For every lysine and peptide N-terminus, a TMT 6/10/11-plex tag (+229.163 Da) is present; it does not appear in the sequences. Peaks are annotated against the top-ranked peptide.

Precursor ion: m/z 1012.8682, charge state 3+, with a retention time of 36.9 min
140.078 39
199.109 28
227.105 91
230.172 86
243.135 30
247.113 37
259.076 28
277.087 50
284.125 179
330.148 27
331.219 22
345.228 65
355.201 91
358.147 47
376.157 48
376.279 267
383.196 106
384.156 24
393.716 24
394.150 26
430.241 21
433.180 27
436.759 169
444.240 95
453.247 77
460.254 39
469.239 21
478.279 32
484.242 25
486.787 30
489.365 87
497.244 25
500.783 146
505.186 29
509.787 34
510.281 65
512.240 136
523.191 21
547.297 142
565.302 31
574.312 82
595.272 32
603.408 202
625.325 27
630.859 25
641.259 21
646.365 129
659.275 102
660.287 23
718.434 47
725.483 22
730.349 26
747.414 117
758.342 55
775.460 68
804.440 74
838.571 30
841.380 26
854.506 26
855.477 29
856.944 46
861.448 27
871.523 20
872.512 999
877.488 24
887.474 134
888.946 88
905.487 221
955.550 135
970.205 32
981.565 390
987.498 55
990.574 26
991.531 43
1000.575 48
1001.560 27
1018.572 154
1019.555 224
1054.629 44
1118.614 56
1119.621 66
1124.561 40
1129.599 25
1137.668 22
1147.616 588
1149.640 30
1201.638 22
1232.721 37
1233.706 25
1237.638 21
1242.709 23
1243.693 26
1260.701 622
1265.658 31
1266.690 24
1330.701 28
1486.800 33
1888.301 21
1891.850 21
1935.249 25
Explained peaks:
376.28	y1
489.37	y2
603.41	y3
718.43	y4
775.46	y5
872.51	y6
436.76	y6 2+
1019.56	y7
510.28	y7 2+
1118.61	y8
1265.66	y9
888.95	y14 2+
331.22	b1
547.30	b3
646.37	b4
747.41	b5
804.44	b6
905.49	b7
1018.57	b8
1147.62	b9
1260.70	b10
1486.80	b12
854.51	y6-H2O
855.48	y6-NH3
955.55	y7-CH4SO
478.28	y7-CH4SO 2+
1330.70	y10-CH4SO
856.94	y14-CH4SO 2+
887.47	b7-H2O
1129.60	b9-H2O
877.49	a7
990.57	a8
1119.62	a9
991.53	prec-CH4SO 3+
199.11	int(PE-CO)
227.11	int(PE)
243.14	int(IE)
247.11	int(M[Oxidation]V)
259.08	int(EM[Oxidation]-H2O)
277.09	int(EM[Oxidation])
284.13	int(PEG)
358.15	int(VEM[Oxidation]-H2O)
376.16	int(VEM[Oxidation])
383.20	int(PEGV)
384.16	int(PGDN)
394.15	int(M[Oxidation]VM[Oxidation])
433.18	int(GVEM[Oxidation])
497.24	int(PGDNI)
512.24	int(PEGVE)
523.19	int(EM[Oxidation]VM[Oxidation])
659.28	int(PEGVEM[Oxidation])
230.17	tag ion
Top hit: TTDVTGTIELPEGVEM[Oxidation]VM[Oxidation]PGDNIK - 0.99
Modified residues: oxidation on M16 and oxidation on M18 | Molecular formula: C124[13C]8H220N28[15N]2O46S2 | Error: +12.5 ppm | Intensity explained: 74% | Backbone bonds with an ion: 19 of 23 | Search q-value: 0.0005 | Order taken from the database: T2-D3, P11-E12, G13-E15

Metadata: The digestion used trypsin. MS/MS fragmentation: HCD.